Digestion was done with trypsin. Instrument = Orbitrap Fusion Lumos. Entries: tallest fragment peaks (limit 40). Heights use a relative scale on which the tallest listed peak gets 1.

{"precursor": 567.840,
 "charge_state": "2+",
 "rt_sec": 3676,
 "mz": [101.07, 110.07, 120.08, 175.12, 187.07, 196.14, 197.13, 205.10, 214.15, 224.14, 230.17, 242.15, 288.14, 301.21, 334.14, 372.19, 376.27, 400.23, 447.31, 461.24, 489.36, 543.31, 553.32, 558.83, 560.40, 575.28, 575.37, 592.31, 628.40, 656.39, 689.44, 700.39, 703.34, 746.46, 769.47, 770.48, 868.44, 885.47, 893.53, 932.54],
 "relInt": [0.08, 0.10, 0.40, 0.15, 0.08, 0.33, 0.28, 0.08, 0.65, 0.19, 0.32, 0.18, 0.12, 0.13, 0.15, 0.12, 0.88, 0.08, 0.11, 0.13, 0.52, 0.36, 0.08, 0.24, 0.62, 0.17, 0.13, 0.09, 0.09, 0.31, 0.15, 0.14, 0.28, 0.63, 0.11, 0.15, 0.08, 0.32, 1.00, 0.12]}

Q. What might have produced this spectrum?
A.
#1 QIFGEAIK[+229.1629]: secure, 99%

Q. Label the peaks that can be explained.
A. 893.53 y6 | 376.27 y1 | 214.15 a2 | 746.46 y5 | 560.40 y3 | 489.36 y2 | 120.08 Imm-F | 230.17 intact tag | 558.83 precursor-H2O 2+ | 224.14 b2-H2O | 242.15 b2 | 575.28 b5 | 689.44 y4 | 334.14 int. FGE | 372.19 b3-NH3 | 101.07 a1 | 205.10 int. FG | 187.07 int. GE

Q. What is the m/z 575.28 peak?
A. The peak at m/z 575.28 is assigned to b5, which represents the first 5 residues (QIFGE), charge 1+.